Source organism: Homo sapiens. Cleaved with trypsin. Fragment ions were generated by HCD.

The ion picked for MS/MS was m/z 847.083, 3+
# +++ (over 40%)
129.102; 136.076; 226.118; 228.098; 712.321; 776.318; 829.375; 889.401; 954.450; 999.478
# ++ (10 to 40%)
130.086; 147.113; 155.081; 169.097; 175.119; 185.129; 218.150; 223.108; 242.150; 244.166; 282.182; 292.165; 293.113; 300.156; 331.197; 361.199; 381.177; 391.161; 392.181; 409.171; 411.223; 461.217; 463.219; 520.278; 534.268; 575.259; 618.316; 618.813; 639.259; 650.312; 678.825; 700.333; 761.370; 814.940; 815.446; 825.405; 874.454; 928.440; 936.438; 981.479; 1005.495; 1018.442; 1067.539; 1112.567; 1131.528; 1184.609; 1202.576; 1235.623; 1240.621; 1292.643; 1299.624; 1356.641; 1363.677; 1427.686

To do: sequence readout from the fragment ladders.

The precursor at m/z 847.083, charge 3+, has a neutral mass of 2538.227 Da.

y series, C-terminal residue first, counted from water plus a proton (19.018):
y1 147.113: +128.095 = K
y2 218.150: +71.037 = A
y(n) 639.259: +421.109 = a gap, not read here
y(n) 776.318: +137.059 = H
y(n) 889.401: +113.083 = L/I
y(n) 1018.442: +129.041 = E
y(n) 1131.528: +113.086 = L/I
y(n) 1202.576: +71.048 = A
y(n) 1299.624: +97.048 = P
y(n) 1356.641: +57.017 = G
y(n) 1427.686: +71.045 = A
Spacing between the final y ion and MH+: 1111.55 = a gap, not read here

b ladder from the N-terminus, baseline proton = 1.007:
b(n) 409.171: +408.164 = a gap, not read here
b(n) 700.333: +291.162 = a gap that fits K + Y (order open)
b(n) 829.375: +129.042 = E
b(n) 928.440: +99.065 = V
b(n) 999.478: +71.038 = A
b(n) 1112.567: +113.089 = L/I
b(n) 1240.621: +128.054 = a gap that fits Q, or A + G (order open)

That gives (408.164 Da)(291.162 Da)EVALAGPALELH(421.109 Da)AK; these steps do not settle the rest. Any L could be I.

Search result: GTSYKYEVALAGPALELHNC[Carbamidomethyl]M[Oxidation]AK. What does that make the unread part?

GTSY weighs 408.164, for the gap of 408.164.
KY weighs 291.158, for the gap of 291.162.
NC[Carbamidomethyl]M[Oxidation] weighs 421.109, for the gap of 421.109.
Whole peptide: calculated 2538.225 Da, measured 2538.227.

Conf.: 99%
Interpreted peaks: 129.102 y1-H2O; 130.086 y1-NH3; 136.076 Imm-Y; 147.113 y1; 155.081 GP internal; 169.097 PA internal; 185.129 AL internal; 218.150 y2; 226.118 AGP internal; 228.098 b3-H2O; 242.150 LAG internal; 282.182 PAL internal; 292.165 YK internal; 293.113 YE internal; 300.156 EVA internal; 381.177 a4; 391.161 b4-H2O; 392.181 YEV internal; 409.171 b4; 411.223 PALE internal; 461.217 y4-CH4SO; 463.219 YEVA internal; 520.278 KYEV internal; 575.259 y5-CH4SO; 618.316 y11-CH4SO^2+; 639.259 y5; 650.312 y11^2+; 678.825 y12^2+; 700.333 b6; 712.321 y6-CH4SO; 776.318 y6; 825.405 y7-CH4SO; 829.375 b7; 889.401 y7; 928.440 b8; 954.450 y8-CH4SO; 981.479 b9-H2O; 999.478 b9; 1018.442 y8; 1112.567 b10; 1131.528 y9; 1202.576 y10; 1235.623 y11-CH4SO; 1240.621 b12; 1292.643 y12-CH4SO; 1299.624 y11; 1356.641 y12; 1363.677 y13-CH4SO; 1427.686 y13